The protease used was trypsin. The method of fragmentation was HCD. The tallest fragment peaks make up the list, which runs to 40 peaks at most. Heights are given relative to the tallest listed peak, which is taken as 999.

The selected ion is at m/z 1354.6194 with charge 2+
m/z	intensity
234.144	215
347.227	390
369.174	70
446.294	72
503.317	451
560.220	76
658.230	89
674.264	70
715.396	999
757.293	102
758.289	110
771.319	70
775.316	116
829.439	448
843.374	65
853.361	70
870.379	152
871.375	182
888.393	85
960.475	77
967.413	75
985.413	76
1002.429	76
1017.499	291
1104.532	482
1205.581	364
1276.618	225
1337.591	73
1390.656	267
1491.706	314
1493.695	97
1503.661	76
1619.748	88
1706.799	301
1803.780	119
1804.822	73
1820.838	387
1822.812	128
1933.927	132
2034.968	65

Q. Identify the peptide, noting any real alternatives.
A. VDSEENTLNSQTNATSGMNPDGVLSK
ID confidence: secure, 99%

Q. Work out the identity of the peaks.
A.
234.144 → y2
347.227 → y3
446.294 → y4
503.317 → y5
715.396 → y7
829.439 → y8
960.475 → y9
1017.499 → y10
1104.532 → y11
1205.581 → y12
1276.618 → y13
1390.656 → y14
1491.706 → y15
1619.748 → y16
1706.799 → y17
1820.838 → y18
1933.927 → y19
2034.968 → y20
560.220 → b5
674.264 → b6
775.316 → b7
888.393 → b8
1002.429 → b9
1503.661 → b14
757.293 → b7-H2O
758.289 → b7-NH3
870.379 → b8-H2O
985.413 → b9-NH3
369.174 → int PDGV